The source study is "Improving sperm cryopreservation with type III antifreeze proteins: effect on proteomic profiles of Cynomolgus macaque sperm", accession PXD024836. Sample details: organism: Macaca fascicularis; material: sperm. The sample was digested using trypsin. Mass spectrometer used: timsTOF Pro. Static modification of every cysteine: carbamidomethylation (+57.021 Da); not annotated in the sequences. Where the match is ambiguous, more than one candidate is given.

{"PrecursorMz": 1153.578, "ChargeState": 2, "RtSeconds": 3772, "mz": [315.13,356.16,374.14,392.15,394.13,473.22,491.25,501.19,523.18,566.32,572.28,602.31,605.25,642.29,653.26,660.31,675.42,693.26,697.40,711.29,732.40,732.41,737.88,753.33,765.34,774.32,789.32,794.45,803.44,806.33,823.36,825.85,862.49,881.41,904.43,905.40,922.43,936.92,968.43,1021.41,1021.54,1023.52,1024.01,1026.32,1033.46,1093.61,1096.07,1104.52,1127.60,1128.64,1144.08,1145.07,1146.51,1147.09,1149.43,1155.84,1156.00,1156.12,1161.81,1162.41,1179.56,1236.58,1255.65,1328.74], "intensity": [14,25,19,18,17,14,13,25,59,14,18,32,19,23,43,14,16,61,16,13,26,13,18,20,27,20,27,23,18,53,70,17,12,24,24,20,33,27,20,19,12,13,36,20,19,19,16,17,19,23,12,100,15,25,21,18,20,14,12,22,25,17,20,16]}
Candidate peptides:
1. NFYGGNGIVGAQGPLGAGIALACK as its M+1 isotope: toss-up, 45%
2. NFYGGNGIVGAQ(deam)GPLGAGIALACK: long shot, 5%
3. something else: toss-up, 50%
Ion assignments (first sequence):
- y4, 491.25
- y7, 732.41
- y8, 803.44
- y12, 1127.60
- y13, 1255.65
- y23²⁺, 1096.07
- b6, 653.26
- b8, 823.36
- b9, 922.43
- b7-NH3, 693.26
- b8-NH3, 806.33
- b9-H2O, 904.43
- b9-NH3, 905.40
- b11-NH3, 1033.46
- p-H2O²⁺, 1144.08